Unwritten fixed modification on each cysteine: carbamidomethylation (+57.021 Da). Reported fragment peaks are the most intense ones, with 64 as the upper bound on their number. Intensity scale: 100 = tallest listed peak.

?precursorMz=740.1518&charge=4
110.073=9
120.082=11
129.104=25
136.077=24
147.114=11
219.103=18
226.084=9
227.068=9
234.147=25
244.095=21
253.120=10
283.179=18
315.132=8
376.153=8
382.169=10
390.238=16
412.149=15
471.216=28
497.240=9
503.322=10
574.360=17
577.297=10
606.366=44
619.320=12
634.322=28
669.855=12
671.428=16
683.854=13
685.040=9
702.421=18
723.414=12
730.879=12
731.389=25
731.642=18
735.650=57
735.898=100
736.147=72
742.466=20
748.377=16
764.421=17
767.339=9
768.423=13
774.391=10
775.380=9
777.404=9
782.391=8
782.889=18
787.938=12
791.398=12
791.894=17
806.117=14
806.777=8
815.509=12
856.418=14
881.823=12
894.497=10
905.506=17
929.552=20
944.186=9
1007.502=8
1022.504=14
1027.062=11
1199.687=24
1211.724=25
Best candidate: QDAGGILHIHQNVESFPGKNLQALGVSK
Confidence: very high, 99%
Modifications: none
Precursor mass error: +8.8 ppm
Cleavages seen: 18 of 27
Protein: tRNA wybutosine-synthesizing protein 2 homolog (TRMT12, Q53H54)
Residues: 327-354
Organism: Homo sapiens
Observed mass: 2956.578 Da
Assigned peaks: [(735.898, "precursor-NH3⁴⁺"), (736.147, "precursor-NH3⁴⁺ iso1"), (735.650, "precursor-H2O⁴⁺"), (606.366, "y12²⁺"), (634.322, "b18³⁺"), (234.147, "y2"), (1211.724, "y12"), (129.104, "y1-H2O"), (244.095, "b2"), (929.552, "y9"), (283.179, "int(PGK)"), (702.421, "y7"), (574.360, "y6"), (791.894, "b15-NH3²⁺"), (905.506, "y26³⁺"), (390.238, "y4"), (748.377, "b14-NH3²⁺"), (412.149, "b5-NH3"), (806.117, "y22³⁺"), (683.854, "b13-NH3²⁺"), (768.423, "y21³⁺"), (723.414, "y14²⁺"), (881.823, "y25³⁺"), (815.509, "y8"), (787.938, "y15²⁺"), (791.398, "b15-H2O²⁺"), (1027.062, "y19²⁺"), (120.082, "immonium F"), (147.114, "y1"), (503.322, "y5"), (894.497, "y17²⁺"), (577.297, "b11-NH3²⁺"), (774.391, "b8-H2O"), (227.068, "b2-NH3"), (110.073, "immonium H"), (226.084, "b2-H2O"), (775.380, "b8-NH3"), (685.040, "y19³⁺"), (315.132, "b3")]

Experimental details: This one is from Homo sapiens. Enzyme used for proteolysis: trypsin. Fragmentation method: HCD.